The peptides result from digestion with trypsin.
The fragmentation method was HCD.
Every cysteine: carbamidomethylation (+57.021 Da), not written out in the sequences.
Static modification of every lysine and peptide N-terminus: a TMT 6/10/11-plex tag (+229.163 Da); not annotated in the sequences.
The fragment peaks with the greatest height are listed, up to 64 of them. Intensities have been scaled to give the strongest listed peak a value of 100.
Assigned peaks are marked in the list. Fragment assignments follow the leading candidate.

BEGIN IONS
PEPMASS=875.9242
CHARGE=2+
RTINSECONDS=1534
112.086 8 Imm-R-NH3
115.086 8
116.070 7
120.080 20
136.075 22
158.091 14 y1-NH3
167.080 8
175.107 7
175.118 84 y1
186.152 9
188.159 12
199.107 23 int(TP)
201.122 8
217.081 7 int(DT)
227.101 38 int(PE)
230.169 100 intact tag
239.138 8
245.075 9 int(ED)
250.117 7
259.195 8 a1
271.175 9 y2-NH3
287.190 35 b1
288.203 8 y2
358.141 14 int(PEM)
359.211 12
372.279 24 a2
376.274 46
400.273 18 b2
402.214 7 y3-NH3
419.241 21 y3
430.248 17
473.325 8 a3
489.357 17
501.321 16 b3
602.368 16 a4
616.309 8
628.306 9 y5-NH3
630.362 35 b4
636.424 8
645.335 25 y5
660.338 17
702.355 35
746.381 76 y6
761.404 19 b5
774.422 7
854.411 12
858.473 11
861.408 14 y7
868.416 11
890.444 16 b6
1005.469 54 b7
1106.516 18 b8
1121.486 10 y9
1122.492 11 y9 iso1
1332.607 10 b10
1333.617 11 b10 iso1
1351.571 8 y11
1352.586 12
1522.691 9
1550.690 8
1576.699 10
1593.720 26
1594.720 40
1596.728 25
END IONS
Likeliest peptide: GLTEMEDTPEMLR (prob. 0.99)
Elemental formula: C70[13C]4H124N17[15N]O26S2; Mass error: -8.1 ppm; Intensity explained: 64%; Stretches of unproven order: P9-E10